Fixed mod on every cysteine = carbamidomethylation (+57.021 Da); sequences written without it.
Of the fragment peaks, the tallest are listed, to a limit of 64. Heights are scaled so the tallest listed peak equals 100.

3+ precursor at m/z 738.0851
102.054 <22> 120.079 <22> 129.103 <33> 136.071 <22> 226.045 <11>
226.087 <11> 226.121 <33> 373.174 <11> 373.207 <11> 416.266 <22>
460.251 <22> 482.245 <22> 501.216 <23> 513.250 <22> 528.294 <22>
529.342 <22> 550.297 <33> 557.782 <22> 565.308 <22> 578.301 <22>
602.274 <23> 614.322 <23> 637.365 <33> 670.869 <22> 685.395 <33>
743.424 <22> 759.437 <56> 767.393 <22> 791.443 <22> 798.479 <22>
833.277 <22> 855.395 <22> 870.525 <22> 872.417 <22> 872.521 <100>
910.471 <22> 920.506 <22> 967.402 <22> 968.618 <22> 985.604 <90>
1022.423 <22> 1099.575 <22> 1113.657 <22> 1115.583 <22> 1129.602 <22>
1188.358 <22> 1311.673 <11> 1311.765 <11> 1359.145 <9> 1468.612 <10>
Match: KLNALNGPQYQLLTELLQR (confidence 90%)
Formula: C99H166N28O29
Precursor error: -1.8 ppm
Bond coverage: 6 of 18
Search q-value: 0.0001
Neutral mass: 2211.233 Da
Residues the ladder does not order: K1-Y10, T14-E15, L17-R19
Fragment matches:
102.054 <22>(imm(E)) 120.079 <22>(n/a) 129.103 <33>(n/a) 136.071 <22>(n/a) 226.045 <11>(n/a)
226.087 <11>(n/a) 226.121 <33>(n/a) 373.174 <11>(n/a) 373.207 <11>(n/a) 416.266 <22>(y3)
460.251 <22>(b9-NH3^2) 482.245 <22>(n/a) 501.216 <23>(n/a) 513.250 <22>(n/a) 528.294 <22>(n/a)
529.342 <22>(y4) 550.297 <33>(b10^2) 557.782 <22>(n/a) 565.308 <22>(n/a) 578.301 <22>(n/a)
602.274 <23>(n/a) 614.322 <23>(b11^2) 637.365 <33>(b6-NH3) 670.869 <22>(b12^2) 685.395 <33>(n/a)
743.424 <22>(n/a) 759.437 <56>(y6) 767.393 <22>(n/a) 791.443 <22>(b8-NH3) 798.479 <22>(n/a)
833.277 <22>(n/a) 855.395 <22>(n/a) 870.525 <22>(n/a) 872.417 <22>(n/a) 872.521 <100>(y7)
910.471 <22>(n/a) 920.506 <22>(y16-NH3^2) 967.402 <22>(n/a) 968.618 <22>(n/a) 985.604 <90>(y8)
1022.423 <22>(n/a) 1099.575 <22>(b10) 1113.657 <22>(y9) 1115.583 <22>(n/a) 1129.602 <22>(n/a)
1188.358 <22>(n/a) 1311.673 <11>(n/a) 1311.765 <11>(n/a) 1359.145 <9>(n/a) 1468.612 <10>(n/a)

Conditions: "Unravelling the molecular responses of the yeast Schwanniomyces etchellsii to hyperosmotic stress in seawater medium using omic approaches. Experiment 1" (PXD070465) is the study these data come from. Sample details: organism: Schwanniomyces etchellsii; strain: CECT 11406; material: yeast cells. The peptides result from digestion with trypsin. Measured on TripleTOF 6600+.